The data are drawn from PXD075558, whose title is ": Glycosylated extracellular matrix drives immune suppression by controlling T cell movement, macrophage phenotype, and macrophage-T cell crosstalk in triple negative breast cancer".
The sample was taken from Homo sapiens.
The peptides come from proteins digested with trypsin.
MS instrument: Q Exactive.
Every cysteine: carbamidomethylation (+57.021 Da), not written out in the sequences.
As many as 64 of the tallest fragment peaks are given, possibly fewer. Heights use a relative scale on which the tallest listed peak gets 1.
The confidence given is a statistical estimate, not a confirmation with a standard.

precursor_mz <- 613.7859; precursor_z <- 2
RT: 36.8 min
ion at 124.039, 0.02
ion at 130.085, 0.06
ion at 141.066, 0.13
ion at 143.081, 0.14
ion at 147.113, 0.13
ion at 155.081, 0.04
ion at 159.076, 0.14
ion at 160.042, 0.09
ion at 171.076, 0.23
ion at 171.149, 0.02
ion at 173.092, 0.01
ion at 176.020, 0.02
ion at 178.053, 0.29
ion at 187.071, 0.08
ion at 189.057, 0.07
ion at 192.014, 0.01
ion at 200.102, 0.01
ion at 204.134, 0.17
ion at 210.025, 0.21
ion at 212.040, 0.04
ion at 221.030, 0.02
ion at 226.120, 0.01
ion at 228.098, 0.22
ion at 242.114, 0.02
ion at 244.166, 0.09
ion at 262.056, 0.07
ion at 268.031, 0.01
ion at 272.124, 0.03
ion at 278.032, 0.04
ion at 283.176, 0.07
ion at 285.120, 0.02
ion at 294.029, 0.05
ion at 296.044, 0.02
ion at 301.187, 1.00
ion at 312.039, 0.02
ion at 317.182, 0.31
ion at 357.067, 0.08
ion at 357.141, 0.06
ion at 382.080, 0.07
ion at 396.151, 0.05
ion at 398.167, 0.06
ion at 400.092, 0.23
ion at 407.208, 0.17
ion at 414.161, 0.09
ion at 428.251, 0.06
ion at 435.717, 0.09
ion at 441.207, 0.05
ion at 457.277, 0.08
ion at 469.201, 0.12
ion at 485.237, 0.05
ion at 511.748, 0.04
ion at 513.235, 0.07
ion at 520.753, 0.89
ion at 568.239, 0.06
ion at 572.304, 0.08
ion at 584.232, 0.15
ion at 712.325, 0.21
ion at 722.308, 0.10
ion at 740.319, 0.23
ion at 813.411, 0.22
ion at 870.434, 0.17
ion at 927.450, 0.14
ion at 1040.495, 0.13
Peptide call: GEP(ox)GGP(ox)GADGVPGK [75%]
Measured neutral mass: 1225.557 Da
Matched peaks: 147.11 y1 +K | 204.13 y2 +G | 301.19 y3 +P | 457.28 y5 +GV | 572.30 y6 +D | 813.41 y9 +P(ox)GA | 407.21 y9^2 | 870.43 y10 +G | 435.72 y10^2 | 927.45 y11 +G | 1040.50 y12 +P(ox) | 520.75 y12^2 | 187.07 b2 +GE | 357.14 b4 +P(ox)G | 414.16 b5 +G | 584.23 b7 +P(ox)G | 130.09 y1-17 | 283.18 y3-18 | 511.75 y12-18^2 | 396.15 b5-18 | 159.08 a2 | 272.12 a3 | 143.08 internal P(ox)G-28 | 155.08 internal PG | 171.08 internal P(ox)G | 228.10 internal P(ox)GG | 242.11 internal P(ox)GA | 285.12 internal GGP(ox)G | 398.17 internal P(ox)GGP(ox)G | 469.20 internal P(ox)GGP(ox)GA